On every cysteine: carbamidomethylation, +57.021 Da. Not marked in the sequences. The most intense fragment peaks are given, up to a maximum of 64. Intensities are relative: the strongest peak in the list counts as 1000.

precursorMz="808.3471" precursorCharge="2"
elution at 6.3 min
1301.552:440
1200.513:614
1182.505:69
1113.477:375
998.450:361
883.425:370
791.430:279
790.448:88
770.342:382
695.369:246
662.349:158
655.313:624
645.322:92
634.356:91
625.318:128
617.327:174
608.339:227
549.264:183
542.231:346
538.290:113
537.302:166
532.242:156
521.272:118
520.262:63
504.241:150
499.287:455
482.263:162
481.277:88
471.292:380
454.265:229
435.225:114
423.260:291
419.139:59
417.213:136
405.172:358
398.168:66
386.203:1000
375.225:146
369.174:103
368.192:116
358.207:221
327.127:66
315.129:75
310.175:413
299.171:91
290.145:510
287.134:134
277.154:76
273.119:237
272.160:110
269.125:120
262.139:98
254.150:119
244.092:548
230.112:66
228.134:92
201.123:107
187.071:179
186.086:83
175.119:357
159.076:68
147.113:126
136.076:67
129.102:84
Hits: {"ADGATSDDLDLHDDR": 0.99}
Mods: none; Monoisotopic mass: 1614.6758 Da; Intensity explained: 45%; Bond coverage: 13 of 14; Neutral mass: 1614.680 Da
Peak annotations: y5 at 655.313 | y10 at 1200.513 | b3 at 244.092 | y2 at 290.145 | y11 at 1301.552 | y6 at 770.342 | y9 at 1113.477 | y7 at 883.425 | y8 at 998.450 | y3 at 405.172 | y1 at 175.119 | y4 at 542.231 | y2-NH3 at 273.119 | b2 at 187.071 | a4 at 287.134 | b4 at 315.129 | y10-H2O at 1182.505 | a2 at 159.076 | b5-H2O at 398.168 | int(GAT) at 230.112 | int(TSDD) at 419.139

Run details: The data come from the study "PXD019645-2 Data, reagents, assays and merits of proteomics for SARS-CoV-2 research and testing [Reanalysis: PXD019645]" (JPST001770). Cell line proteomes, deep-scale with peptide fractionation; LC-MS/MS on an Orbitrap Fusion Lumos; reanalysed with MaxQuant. Protein cleavage by trypsin. Data acquired on Orbitrap Fusion Lumos.